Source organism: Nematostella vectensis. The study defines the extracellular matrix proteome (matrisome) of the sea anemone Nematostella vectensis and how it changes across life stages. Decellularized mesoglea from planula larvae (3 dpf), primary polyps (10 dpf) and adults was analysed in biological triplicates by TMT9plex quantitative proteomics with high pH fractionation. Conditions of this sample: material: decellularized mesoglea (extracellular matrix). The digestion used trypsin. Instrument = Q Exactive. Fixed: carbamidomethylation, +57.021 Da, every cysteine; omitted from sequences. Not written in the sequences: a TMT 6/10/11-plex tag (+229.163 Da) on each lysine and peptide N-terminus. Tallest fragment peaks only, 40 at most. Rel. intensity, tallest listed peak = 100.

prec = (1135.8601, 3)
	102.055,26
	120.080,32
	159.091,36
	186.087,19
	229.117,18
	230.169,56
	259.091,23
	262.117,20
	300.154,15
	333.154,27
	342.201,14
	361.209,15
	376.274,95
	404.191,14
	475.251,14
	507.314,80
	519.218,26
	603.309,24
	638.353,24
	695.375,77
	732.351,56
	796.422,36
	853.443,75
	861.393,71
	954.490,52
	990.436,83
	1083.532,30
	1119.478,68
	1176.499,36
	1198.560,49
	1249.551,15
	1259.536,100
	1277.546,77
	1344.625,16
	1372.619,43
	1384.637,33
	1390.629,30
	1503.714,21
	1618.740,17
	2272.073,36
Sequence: MNQEEEEGTIIDAFNAWDETGTGMMK, near certain
Modifications: only the fixed ones
Theoretical neutral mass: 3404.5616 Da
Precursor error: -0.9 ppm
Matched intensity: 95%
Bonds covered: 22 of 25
Source protein: EF-hand domain-containing protein (NEMVEDRAFT_v1g209417, A7SAV1)
Location: 91-116
Order taken from the database: A13-A16
Fragment assignments: 1259.536 -> b9-H2O, 376.274 -> y1, 990.436 -> b6, 507.314 -> y2, 1277.546 -> b9, 695.375 -> y4, 853.443 -> y6, 861.393 -> b5, 1119.478 -> b7, 230.169 -> cleaved tag, 732.351 -> b4, 954.490 -> y7, 1198.560 -> y9, 1372.619 -> b10-H2O, 159.091 -> W immonium, 796.422 -> y5, 1176.499 -> b8, 1384.637 -> y10, 120.080 -> F immonium, 1390.629 -> b10, 1083.532 -> y8, 333.154 -> int(AFN), 102.055 -> E immonium, 638.353 -> y3, 603.309 -> b3, 259.091 -> int(EE), 1503.714 -> b11, 262.117 -> int(FN), 186.087 -> int(NA), 229.117 -> int(ID), 1618.740 -> b12, 361.209 -> b1, 300.154 -> int(IDA), 1249.551 -> a9, 475.251 -> b2, 342.201 -> int(IID), 404.191 -> int(AFNA)